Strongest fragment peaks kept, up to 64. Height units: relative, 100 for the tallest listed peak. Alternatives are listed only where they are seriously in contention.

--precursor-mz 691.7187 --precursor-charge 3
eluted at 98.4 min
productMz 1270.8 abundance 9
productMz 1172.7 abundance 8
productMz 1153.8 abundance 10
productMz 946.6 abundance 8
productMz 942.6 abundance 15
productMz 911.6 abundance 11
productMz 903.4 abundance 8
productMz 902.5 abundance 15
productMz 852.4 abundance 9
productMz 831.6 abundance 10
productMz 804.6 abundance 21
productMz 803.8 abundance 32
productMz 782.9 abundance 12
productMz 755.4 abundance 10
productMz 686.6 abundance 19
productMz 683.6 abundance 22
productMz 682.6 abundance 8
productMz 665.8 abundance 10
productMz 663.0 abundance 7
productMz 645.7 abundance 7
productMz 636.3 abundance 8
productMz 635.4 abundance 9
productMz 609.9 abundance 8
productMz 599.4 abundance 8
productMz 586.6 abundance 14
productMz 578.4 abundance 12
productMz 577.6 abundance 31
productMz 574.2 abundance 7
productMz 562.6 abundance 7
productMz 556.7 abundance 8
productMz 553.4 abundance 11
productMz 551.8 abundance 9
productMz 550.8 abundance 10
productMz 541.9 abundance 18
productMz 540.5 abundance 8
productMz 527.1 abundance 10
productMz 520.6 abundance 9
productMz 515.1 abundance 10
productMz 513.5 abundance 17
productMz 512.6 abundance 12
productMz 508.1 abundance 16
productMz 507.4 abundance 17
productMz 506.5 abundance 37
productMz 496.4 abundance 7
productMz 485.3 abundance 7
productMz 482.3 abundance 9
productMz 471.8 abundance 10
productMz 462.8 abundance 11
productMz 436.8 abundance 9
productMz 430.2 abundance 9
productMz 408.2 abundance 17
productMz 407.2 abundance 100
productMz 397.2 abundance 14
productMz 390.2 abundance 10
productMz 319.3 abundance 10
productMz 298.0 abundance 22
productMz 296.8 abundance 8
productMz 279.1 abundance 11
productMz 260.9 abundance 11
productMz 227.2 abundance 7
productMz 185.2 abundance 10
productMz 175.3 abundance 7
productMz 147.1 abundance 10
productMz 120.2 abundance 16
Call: AGTPAEAIAFGNAVLIAVPYK (confidence 0.90)
Theoretical neutral mass: 2072.1306 Da | Mass error: +1.8 ppm | Share of listed intensity explained: 43% | Backbone bonds with an ion: 7 of 20 | Observed mass: 2072.134 Da | Order taken from the database: A1-N12, P19-Y20
Assigned peaks: 120.2 is Imm-F, 147.1 is y1, 407.2 is y3, 408.2 is y3 M+1, 506.5 is y4, 507.4 is y4 M+1, 550.8 is b12^2, 577.6 is y5, 578.4 is y5 M+1, 586.6 is b13^2, 683.6 is b15-18^2 or a8, 803.8 is y7, 804.6 is y7 M+1, 902.5 is y8, 903.4 is y8 M+1, 1270.8 is b14

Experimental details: Sample organism: Methylorubrum extorquens PA1. Digestion protease: trypsin. Spectra were acquired by HCD fragmentation; the instrument was Orbitrap Fusion. Low-resolution MS/MS; allow 0.5 m/z on fragment masses.